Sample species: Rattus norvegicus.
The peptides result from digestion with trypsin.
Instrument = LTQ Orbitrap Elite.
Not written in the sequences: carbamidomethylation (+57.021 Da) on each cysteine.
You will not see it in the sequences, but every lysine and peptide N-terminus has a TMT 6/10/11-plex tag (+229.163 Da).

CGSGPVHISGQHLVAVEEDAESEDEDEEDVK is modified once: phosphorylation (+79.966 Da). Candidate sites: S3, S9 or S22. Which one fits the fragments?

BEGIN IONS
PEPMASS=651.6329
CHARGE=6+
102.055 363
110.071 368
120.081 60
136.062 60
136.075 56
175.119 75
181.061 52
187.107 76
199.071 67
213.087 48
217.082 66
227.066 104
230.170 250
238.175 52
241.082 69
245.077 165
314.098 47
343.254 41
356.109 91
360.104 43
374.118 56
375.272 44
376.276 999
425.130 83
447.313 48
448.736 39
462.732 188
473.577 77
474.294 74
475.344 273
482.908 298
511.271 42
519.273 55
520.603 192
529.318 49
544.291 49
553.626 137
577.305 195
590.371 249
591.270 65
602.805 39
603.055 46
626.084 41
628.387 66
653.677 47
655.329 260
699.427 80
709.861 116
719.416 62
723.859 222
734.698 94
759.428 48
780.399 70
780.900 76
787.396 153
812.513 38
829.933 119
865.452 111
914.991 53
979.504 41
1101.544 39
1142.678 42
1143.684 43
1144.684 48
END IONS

The peptide is CGSGPVHISGQHLVAVEEDAES[+79.9663]EDEDEEDVK, with the modification on S22. Modification at S22 explains b12+++ at 482.908, b11++ at 655.329 and b12++ at 723.859; modification at S9 does not. What is seen for b12+++ at 482.908, b11++ at 655.329 and b12++ at 723.859 fits S22 and does not fit S3.

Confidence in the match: almost certain, 99%
Fragment annotation:
376.276  y1
475.344  y2
238.175  y2++
590.371  y3
719.416  y4
591.270  b4
787.396  b6
462.732  b7++
519.273  b8++
655.329  b11++
723.859  b12++
482.908  b12+++
780.399  b13++
520.603  b13+++
829.933  b14++
553.626  b14+++
865.452  b15++
577.305  b15+++
914.991  b16++
979.504  b17++
1101.544  b19++
734.698  b19+++
217.082  internal-ED-CO
227.066  internal-ED-H2O
245.077  internal-ED
356.109  internal-EED-H2O
360.104  internal-DED
374.118  internal-EED
102.055  immonium E
110.071  immonium H
230.170  cleaved tag
780.900  b13++ isotope